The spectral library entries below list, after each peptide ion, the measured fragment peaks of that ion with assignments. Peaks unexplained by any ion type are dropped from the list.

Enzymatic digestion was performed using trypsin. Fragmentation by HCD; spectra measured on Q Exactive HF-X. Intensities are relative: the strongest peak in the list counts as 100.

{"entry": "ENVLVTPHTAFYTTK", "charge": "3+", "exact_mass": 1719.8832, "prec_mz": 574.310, "mz": [102.057,110.073,129.104,130.088,147.115,173.131,185.167,201.126,213.162,226.085,235.122,244.096,248.164,314.212,325.155,343.165,349.212,438.241,475.746,484.751,524.273,533.278,583.803,624.335,633.338,689.879,730.389,831.435,968.492,1065.550], "intensity": [13,18,16,10,17,11,37,13,33,49,35,52,14,12,52,15,10,14,56,85,42,100,34,13,15,18,19,43,19,42], "annotation": ["a1","imm H","y1-H2O","y1-NH3","y1","internal VT-CO","internal VL-CO","internal VT","internal VL","b2-H2O","internal PH","b2","y2","internal LVT","b3-H2O","b3","y3","b4-H2O","y8-H2O++","y8++","y9-H2O++","y9++","y10++","y11-H2O++","y11++","y12++","y6","y7","y8","y9"]}
Assignment confidence: 0.99